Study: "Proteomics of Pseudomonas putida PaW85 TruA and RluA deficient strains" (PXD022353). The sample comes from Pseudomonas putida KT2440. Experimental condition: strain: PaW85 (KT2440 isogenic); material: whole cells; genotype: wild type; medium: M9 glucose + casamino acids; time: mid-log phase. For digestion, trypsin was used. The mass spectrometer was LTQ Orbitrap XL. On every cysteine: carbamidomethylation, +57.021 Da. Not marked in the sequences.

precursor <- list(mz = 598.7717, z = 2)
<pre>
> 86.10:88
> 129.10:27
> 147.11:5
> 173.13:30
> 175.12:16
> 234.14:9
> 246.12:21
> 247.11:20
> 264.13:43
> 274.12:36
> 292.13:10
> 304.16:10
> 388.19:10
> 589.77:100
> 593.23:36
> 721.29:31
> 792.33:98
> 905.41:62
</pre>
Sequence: QYIAQCEER
Probability: 99%
Also possible: none in contention
PTMs: only the fixed ones; Formula: C49H77N15O18S; Calculated monoisotopic mass: 1195.5292 Da; Mass error: -0.3 ppm; Matched intensity: 83%; Backbone bonds with an ion: 6 of 8; Taxon: Pseudomonas putida
Fragment assignments: 86.10 Imm-L/I | 175.12 y1 | 264.13 a2 | 274.12 b2-H2O | 292.13 b2 | 304.16 y2 | 388.19 b3-NH3 | 589.77 prec-H2O²⁺ | 593.23 y4 | 721.29 y5 | 792.33 y6 | 905.41 y7